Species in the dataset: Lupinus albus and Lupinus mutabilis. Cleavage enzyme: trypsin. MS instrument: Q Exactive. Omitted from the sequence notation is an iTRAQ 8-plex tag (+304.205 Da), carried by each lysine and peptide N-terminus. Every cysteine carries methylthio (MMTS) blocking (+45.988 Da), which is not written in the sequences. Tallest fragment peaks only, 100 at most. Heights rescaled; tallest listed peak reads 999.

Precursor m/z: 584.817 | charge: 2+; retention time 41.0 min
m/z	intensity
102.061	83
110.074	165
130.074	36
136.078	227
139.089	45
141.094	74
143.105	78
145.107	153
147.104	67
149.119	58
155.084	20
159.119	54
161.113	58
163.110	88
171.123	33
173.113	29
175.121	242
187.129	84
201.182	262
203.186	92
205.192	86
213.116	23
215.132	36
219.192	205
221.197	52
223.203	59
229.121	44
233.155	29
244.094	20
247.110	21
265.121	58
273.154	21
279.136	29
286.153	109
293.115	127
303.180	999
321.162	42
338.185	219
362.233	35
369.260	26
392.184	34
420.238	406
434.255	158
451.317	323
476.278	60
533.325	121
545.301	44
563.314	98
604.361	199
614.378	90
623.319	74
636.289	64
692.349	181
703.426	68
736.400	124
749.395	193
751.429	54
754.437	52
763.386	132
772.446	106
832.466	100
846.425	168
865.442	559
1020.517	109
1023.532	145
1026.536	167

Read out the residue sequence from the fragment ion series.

A precursor at m/z 584.817 with charge 2+ means a neutral mass of 1167.619 Da.

y ions in order from the C-terminus, measured from water plus a proton (19.018):
y1 175.121: +156.103 = R
y2 303.180: +128.059 = Q
y 749.395: +446.215 = an unassigned stretch
MH+ minus the last y ion: 419.23 = D with the terminal +304.21

We read the b series from the N-terminus, starting from a proton (1.007):
b1 420.238: +419.231 = D with the terminal +304.21
b2 533.325: +113.087 = L/I
b3 604.361: +71.036 = A
b4 751.429: +147.068 = F
From the final b ion to the full peptide (MH+, water subtracted): 399.19 = an unassigned stretch

The complement of y 303.180 lies 115.03 from b 751.429: D

Match: DIAFDQR, calculated mass 1167.619 Da. These steps cannot tell L from I.

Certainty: fairly confident, 95%
Assignments: {"175.121": "y1", "286.153": "y2-NH3", "303.180": "y2", "420.238": "b1", "533.325": "b2", "604.361": "b3", "749.395": "y6", "751.429": "b4"}